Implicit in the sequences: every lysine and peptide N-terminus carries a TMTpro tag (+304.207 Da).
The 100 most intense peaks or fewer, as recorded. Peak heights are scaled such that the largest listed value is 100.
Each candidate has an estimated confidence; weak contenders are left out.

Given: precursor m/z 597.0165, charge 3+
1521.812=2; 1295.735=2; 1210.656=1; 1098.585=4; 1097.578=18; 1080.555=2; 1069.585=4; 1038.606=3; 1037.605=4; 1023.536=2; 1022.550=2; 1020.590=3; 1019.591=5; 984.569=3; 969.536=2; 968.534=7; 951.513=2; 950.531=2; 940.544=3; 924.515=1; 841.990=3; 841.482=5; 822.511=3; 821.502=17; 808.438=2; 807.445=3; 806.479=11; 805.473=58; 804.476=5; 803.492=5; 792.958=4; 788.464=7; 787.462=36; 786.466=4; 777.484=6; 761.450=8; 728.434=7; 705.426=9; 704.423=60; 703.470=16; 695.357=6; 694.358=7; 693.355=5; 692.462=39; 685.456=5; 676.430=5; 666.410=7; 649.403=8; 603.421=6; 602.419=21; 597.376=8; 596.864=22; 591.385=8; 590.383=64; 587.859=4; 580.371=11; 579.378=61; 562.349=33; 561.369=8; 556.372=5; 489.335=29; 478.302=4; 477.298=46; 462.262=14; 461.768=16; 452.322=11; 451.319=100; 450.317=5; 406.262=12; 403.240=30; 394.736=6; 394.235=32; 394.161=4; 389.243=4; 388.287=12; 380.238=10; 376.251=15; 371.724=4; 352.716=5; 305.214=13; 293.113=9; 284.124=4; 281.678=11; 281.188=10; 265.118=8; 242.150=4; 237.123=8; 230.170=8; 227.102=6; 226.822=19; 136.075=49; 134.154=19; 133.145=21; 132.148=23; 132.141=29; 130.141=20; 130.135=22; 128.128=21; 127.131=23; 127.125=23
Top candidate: TALNTYELQK
Confidence in the match: almost certain, 99%
Close rivals: none
Mods: only the fixed ones; Chemical formula: C68[13C]14H135N15[15N]4O24; Calculated mass: 1788.0278 Da; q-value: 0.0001; Protein match: Uncharacterized protein (Bd2212, Q6ML11); Position in protein: 645-654; Species: Bdellovibrio bacteriovorus; Stretches of unproven order: none
Fragment ions: reporter 127.125, reporter 127.131, reporter 128.128, reporter 130.135, reporter 130.141, reporter 132.141, reporter 132.148, reporter 133.145, reporter 134.154, immonium Y 136.075, internal TY-CO 237.123, internal LQ 242.150, internal TY 265.118, y2-NH3++ 281.678, internal YE 293.113, cleaved tag 305.214, internal TYE 394.161, b1 406.262, y1 451.319, y1 13C 452.322, b2 477.298, b2 13C 478.302, y2-H2O 561.369, y2-NH3 562.349, y2 579.378, b3 590.383, b3 13C 591.385, a4 676.430, y3 692.462, b4 704.423, b4 13C 705.426, b5-H2O 787.462, b5-H2O 13C 788.464, y4-H2O 803.492, y4-NH3 804.476, b5 805.473, b5 13C 806.479, y4 821.502, y4 13C 822.511, a6 940.544, b6-H2O 950.531, b6-NH3 951.513, b6 968.534, b6 13C 969.536, y5 984.569, a7 1069.585, b7-NH3 1080.555, b7 1097.578, b7 13C 1098.585, b8 1210.656

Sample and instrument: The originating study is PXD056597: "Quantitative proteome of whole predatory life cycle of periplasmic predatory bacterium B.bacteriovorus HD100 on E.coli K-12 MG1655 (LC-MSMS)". The sample comes from Bdellovibrio bacteriovorus HD100. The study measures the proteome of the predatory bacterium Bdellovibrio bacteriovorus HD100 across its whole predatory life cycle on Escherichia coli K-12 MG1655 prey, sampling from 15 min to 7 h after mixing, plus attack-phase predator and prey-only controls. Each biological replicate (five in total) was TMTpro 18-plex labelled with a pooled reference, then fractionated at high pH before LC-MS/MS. The sample: strain: HD100 and K-12 MG1655; material: cell pellet; genotype: wild type; medium: Ca/HEPES buffer. Proteins were subjected to digestion with trypsin. The spectra were recorded on Orbitrap Fusion Lumos.